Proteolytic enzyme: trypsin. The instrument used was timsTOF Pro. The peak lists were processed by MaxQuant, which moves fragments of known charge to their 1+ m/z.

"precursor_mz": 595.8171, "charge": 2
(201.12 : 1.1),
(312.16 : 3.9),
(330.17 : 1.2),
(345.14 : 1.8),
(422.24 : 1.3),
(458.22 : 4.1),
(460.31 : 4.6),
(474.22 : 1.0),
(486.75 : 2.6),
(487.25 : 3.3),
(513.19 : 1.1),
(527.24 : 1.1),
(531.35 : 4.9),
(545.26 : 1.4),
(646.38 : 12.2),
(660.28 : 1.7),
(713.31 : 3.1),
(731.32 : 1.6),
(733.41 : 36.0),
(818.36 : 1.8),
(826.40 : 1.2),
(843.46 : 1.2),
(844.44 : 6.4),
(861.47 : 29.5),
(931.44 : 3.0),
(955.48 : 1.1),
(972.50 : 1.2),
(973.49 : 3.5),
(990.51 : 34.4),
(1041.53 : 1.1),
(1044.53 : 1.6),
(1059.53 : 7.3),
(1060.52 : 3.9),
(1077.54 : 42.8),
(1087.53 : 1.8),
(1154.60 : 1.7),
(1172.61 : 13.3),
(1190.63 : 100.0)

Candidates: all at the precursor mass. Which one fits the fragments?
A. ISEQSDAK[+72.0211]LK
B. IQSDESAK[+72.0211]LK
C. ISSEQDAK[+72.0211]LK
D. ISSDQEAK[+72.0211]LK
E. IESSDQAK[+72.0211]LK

Candidate A.

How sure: high
What each peak is: 460.31 y3, 531.35 y4, 646.38 y5, 733.41 y6, 861.47 y7, 990.51 y8, 1077.54 y9, 201.12 b2, 330.17 b3, 458.22 b4, 545.26 b5, 660.28 b6, 731.32 b7, 931.44 b8, 1044.53 b9, 843.46 y7-H2O, 844.44 y7-NH3, 422.24 y7-H2O++, 972.50 y8-H2O, 973.49 y8-NH3, 486.75 y8-H2O++, 1059.53 y9-H2O, 1060.52 y9-NH3, 312.16 b3-H2O, 527.24 b5-H2O, 713.31 b7-H2O, 1190.63 precursor, 345.14 internal SEQ, 474.22 internal SDAK[+72.0211]